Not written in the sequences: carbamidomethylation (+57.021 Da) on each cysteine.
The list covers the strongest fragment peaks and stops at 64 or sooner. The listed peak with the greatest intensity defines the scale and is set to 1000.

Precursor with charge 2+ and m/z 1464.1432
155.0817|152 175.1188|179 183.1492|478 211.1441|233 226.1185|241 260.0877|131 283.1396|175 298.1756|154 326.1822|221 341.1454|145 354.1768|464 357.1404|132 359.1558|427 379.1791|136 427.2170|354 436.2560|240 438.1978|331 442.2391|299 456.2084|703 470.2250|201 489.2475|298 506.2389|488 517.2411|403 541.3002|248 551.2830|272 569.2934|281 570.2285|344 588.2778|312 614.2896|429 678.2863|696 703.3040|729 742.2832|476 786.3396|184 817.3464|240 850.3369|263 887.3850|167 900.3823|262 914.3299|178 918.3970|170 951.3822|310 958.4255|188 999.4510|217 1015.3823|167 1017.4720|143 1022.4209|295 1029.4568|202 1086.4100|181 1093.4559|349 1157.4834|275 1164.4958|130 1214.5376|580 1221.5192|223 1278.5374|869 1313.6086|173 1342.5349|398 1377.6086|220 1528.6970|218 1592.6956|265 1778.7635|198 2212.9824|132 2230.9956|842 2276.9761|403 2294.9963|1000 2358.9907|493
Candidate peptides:
* VGDSPIPGAGAYADNTVGGAAATGDGDTM[Oxidation]M[Oxidation]R: 90%
Molecular formula: C118H187N35O48S2 | Backbone bonds with an ion: 9 of 30 | Precursor neutral mass: 2926.272 Da
Peak assignments:
155.0817|152(unknown) 175.1188|179(y1+) 183.1492|478(unknown) 211.1441|233(unknown) 226.1185|241(PGA internal) 260.0877|131(GDS internal) 283.1396|175(PGAG internal) 298.1756|154(SPI internal) 326.1822|221(unknown) 341.1454|145(b4-H2O+) 354.1768|464(PGAGA internal) 357.1404|132(GDSP internal) 359.1558|427(b4+) 379.1791|136(unknown) 427.2170|354(unknown) 436.2560|240(PIPGA internal) 438.1978|331(b5-H2O+) 442.2391|299(unknown) 456.2084|703(b5+) 470.2250|201(unknown) 489.2475|298(unknown) 506.2389|488(y4-CH4SO+) 517.2411|403(PGAGAY internal) 541.3002|248(a6+) 551.2830|272(b6-H2O+) 569.2934|281(b6+) 570.2285|344(unknown) 588.2778|312(unknown) 614.2896|429(unknown) 678.2863|696(y6-CH4SO+) 703.3040|729(unknown) 742.2832|476(y6+) 786.3396|184(unknown) 817.3464|240(unknown) 850.3369|263(y8-CH4SO+) 887.3850|167(unknown) 900.3823|262(unknown) 914.3299|178(y8+) 918.3970|170(unknown) 951.3822|310(y9-CH4SO+) 958.4255|188(unknown) 999.4510|217(unknown) 1015.3823|167(y9+) 1017.4720|143(unknown) 1022.4209|295(y10-CH4SO+) 1029.4568|202(unknown) 1086.4100|181(y10+) 1093.4559|349(y11-CH4SO+) 1157.4834|275(unknown) 1164.4958|130(y12-CH4SO+) 1214.5376|580(unknown) 1221.5192|223(y13-CH4SO+) 1278.5374|869(y14-CH4SO+) 1313.6086|173(unknown) 1342.5349|398(y14+) 1377.6086|220(y15-CH4SO+) 1528.6970|218(unknown) 1592.6956|265(y17-CH4SO+) 1778.7635|198(y19-CH4SO+) 2212.9824|132(unknown) 2230.9956|842(unknown) 2276.9761|403(unknown) 2294.9963|1000(y25-CH4SO+) 2358.9907|493(y25+)

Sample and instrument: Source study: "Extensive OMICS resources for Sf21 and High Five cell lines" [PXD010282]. Species listed for the study: Spodoptera frugiperda and Trichoplusia ni. The sample: strain: Sf21; material: cells; extract: tryptic peptides, high pH reversed-phase prefractionated; method: MaxQuant Andromeda peak list, HCD FTMS. Proteins were cut into peptides with trypsin. The software merged each recognised isotope cluster into one peak at charge 1.